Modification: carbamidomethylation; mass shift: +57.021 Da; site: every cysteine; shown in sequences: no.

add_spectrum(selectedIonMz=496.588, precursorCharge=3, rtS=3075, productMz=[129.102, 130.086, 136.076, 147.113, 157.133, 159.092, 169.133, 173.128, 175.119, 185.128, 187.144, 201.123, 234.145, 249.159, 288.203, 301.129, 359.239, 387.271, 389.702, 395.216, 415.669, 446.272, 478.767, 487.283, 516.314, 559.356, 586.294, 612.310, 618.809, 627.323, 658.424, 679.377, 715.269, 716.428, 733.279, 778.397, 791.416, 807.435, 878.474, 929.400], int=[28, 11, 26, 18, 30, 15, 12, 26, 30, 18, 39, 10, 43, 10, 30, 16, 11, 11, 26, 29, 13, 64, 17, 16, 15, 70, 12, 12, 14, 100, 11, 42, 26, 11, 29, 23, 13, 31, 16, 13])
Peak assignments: {"Imm-Y": 136.076, "y1": 175.119, "y2": 288.203, "b2": 301.129, "y3": 359.239, "b7++": 415.669, "y4": 446.272, "y5": 559.356, "y6": 658.424, "b6-H2O": 715.269, "b6": 733.279, "b8": 929.400}
Proposed peptide: YHESESPVISAIR
Assignment confidence: 0.99
Matched intensity: 34%
Bonds covered: 8 of 12
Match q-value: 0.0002
Taxon: Phaffia rhodozyma
Measured neutral mass: 1486.742 Da
Residues the ladder does not order: Y1-H2, E3-S6

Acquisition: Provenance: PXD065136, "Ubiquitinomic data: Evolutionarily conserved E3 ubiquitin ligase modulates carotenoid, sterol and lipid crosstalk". The sample was obtained from Phaffia rhodozyma. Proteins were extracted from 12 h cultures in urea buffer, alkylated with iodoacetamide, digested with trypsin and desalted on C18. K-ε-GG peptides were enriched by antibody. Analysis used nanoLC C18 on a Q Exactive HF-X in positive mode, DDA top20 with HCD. Cleaved with trypsin. Run on Q Exactive HF-X, fragmented with HCD.